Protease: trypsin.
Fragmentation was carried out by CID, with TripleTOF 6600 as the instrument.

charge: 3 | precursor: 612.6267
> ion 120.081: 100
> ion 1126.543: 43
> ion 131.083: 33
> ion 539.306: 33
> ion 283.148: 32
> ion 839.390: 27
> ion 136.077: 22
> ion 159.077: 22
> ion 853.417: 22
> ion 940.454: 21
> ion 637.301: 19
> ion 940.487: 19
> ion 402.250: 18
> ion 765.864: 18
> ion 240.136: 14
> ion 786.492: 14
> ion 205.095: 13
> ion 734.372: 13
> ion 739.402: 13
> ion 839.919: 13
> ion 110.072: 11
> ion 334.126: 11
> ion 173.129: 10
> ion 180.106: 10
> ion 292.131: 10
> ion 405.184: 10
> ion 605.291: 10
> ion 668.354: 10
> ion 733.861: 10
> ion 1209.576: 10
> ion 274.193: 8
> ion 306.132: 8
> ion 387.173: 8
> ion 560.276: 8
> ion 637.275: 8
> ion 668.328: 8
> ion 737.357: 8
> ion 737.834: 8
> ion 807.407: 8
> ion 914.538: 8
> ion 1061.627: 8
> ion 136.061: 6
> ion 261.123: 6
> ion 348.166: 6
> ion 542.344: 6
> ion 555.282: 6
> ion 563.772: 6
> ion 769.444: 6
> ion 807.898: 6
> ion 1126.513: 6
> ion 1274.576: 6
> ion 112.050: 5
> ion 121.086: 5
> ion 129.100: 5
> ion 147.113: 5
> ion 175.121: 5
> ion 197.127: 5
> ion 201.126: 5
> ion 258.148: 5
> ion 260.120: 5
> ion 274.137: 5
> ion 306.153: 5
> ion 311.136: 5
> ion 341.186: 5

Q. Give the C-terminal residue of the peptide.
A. R, that is, arginine.

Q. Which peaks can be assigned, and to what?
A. y(1) +R = 175.121; y(2) +V = 274.193; y(3) +Q = 402.250; y(4) +H = 539.306; y(5) +E = 668.354; y(6) +A = 739.402; y(7) +N = 853.417; y(8) +S = 940.454; y(9) +W = 1126.543; y(9)²⁺ = 563.772; y(10)²⁺ +M(+15.99) = 637.301; y(12)²⁺ +SI = 737.357; y(13)²⁺ +G = 765.864; y(14)²⁺ +F = 839.390; b(2) +SA = 159.077; b(3) +F = 306.153; y(9)-NH3²⁺ = 555.282; y(10)-CH4SO = 1209.576; y(10)-CH4SO²⁺ = 605.291; y(13)-CH4SO²⁺ = 733.861; y(14)-CH4SO²⁺ = 807.407; a(2) = 131.083; int(SI-CO) = 173.129; int(SI) = 201.126; int(FG) = 205.095; int(GSI-H2O) = 240.136; int(GSI) = 258.148; int(FGS) = 292.131; int(M(+15.99)W-CO) = 306.132; int(M(+15.99)W) = 334.126; int(SIM(+15.99)) = 348.166; int(GSIM(+15.99)) = 405.184; immonium H = 110.072; immonium F = 120.081; immonium F+i = 121.086; y(13)-CH4SO²⁺+i = 734.372; y(14)-CH4SO²⁺+i = 807.898

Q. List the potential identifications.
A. SAFGSIM(+15.99)WSNAEHQVR
Assignment confidence: 99%

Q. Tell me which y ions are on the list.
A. y1, y2, y3, y4, y5, y6, y7, y8, y9, y10, y12, y13 and y14.

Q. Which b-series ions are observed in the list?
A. b2 and b3.